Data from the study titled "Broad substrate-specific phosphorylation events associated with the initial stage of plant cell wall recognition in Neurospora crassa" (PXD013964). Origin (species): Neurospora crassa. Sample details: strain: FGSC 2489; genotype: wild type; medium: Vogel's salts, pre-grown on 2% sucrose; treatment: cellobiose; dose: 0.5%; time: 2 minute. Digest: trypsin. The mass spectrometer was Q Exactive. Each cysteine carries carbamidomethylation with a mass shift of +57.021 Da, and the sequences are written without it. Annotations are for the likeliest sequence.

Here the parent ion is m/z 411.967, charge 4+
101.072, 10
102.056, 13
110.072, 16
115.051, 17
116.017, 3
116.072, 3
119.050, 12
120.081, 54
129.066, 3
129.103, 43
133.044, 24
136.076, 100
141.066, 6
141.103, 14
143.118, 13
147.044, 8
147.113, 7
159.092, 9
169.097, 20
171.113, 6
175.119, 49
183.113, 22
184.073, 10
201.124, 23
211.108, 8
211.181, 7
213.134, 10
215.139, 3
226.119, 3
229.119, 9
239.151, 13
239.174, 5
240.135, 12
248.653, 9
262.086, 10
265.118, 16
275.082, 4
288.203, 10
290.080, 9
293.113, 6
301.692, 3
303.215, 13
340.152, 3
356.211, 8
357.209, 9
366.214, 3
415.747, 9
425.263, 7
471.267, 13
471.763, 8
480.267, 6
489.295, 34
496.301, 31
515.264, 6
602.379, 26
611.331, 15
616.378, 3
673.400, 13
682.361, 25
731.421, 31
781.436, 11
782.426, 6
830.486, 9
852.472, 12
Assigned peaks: y(1) +R = 175.119, y(2) +I = 288.203, y(3) +H = 425.263, y(3)++ = 213.134, y(4) +A = 496.301, y(4)++ = 248.653, y(5) +D = 611.331, y(6) +A = 682.361, y(7) +V = 781.436, y(8) +A = 852.472, b(2) +YE = 293.113, b(5)-NH3++ = 340.152, a(2) = 265.118, int. PA-CO = 141.103, int. AV-CO = 143.118, int. PA = 169.097, int. AV = 171.113, immonium Q = 101.072, immonium E = 102.056, immonium H = 110.072, immonium F = 120.081, immonium Y = 136.076
Candidate: YEQKFPAVADAHIR (confidence 99%)
Modified residues: none
Chemical formula: C75H113N21O21
Explained intensity: 49%
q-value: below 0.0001
Organism: Neurospora crassa
Measured neutral mass: 1643.839 Da